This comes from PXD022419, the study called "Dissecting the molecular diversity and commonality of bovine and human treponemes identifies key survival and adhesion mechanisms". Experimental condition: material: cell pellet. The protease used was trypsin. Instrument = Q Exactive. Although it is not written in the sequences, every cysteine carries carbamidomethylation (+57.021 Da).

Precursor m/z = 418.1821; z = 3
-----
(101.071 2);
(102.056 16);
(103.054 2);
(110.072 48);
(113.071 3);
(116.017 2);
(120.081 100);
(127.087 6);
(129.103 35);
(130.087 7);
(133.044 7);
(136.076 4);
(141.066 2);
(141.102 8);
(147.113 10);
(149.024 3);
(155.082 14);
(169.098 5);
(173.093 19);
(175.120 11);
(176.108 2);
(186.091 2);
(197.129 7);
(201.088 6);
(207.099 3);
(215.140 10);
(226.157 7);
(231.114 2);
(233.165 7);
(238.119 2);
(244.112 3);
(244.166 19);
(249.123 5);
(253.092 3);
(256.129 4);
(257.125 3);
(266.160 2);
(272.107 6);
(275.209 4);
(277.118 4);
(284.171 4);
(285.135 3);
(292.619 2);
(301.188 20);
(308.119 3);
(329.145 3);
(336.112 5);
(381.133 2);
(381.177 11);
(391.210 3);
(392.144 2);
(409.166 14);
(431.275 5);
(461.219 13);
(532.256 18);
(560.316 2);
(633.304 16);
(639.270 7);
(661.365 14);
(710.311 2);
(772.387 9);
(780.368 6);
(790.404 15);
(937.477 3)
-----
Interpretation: MGM[+15.9949]HFTACGPK [0.60] / M[+15.9949]GMHFTACGPK [0.40]
Same sequence; the site is what is uncertain.
From protein: Ornithine carbamoyltransferase (HMPREF9195_01151, A0AA87TEX5)
Precursor neutral mass: 1251.524 Da
Assigned peaks (first sequence): 147.113 (y1); 244.166 (y2); 301.188 (y3); 461.219 (y4); 231.114 (y4++); 532.256 (y5); 633.304 (y6); 780.368 (y7); 129.103 (y1-H2O); 130.087 (y1-NH3); 226.157 (y2-H2O); 272.107 (b3-CH4SO); 409.166 (b4-CH4SO); 127.087 (internal GP-CO); 155.082 (internal GP); 173.093 (internal TA); 249.123 (internal FT); 285.135 (internal HF); 110.072 (immonium H); 120.081 (immonium F); 133.044 (immonium C(cam))
Apparently also in the isolation window: AELFETEQKR (3+, m/z 417.55): 175.120 (y1); 201.088 (b2); 431.275 (y3); 560.316 (y4); 661.365 (y5); 790.404 (y6); 937.477 (y7)